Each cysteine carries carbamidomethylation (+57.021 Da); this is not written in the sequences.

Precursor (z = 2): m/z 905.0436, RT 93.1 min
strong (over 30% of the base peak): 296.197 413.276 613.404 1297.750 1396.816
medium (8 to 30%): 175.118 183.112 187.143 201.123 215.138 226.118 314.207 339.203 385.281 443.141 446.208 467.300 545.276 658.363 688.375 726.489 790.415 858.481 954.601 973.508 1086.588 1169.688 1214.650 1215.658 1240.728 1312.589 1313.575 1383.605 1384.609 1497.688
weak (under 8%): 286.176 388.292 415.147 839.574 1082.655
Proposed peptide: VTLVVGASQDIIPQLKK
Match probability: 0.99
Elemental formula: C82H145N21O24
Calculated monoisotopic mass: 1808.0771 Da
Precursor mass error: -2.5 ppm
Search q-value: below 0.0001
From protein: Catechol O-methyltransferase (COMT, P21964)
Protein's organism: Homo sapiens
Neutral mass: 1808.073 Da
Annotation: b2-H2O at 183.11 | int. TL-CO at 187.14 | b2 at 201.12 | int. TL at 215.14 | int. PQ at 226.12 | b3-H2O at 296.20 | b3 at 314.21 | int. IPQ at 339.20 | a4 at 385.28 | y3 at 388.29 | b4 at 413.28 | int. PQLK at 467.30 | y5 at 613.40 | y6 at 726.49 | y7 at 839.57 | y8 at 954.60 | y9 at 1082.66 | y10 at 1169.69 | y11 at 1240.73 | y12 at 1297.75 | y13 at 1396.82

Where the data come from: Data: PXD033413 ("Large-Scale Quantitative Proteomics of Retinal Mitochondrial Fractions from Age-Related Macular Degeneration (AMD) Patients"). In terms of species, the sample is from Homo sapiens. Experimental condition: material: retinal pigment epithelium, organelle-enriched fraction; clinical group: early AMD (Minnesota Grading System stage 2). Proteins were cut into peptides with trypsin. Mass spectrometer: Orbitrap Fusion Lumos.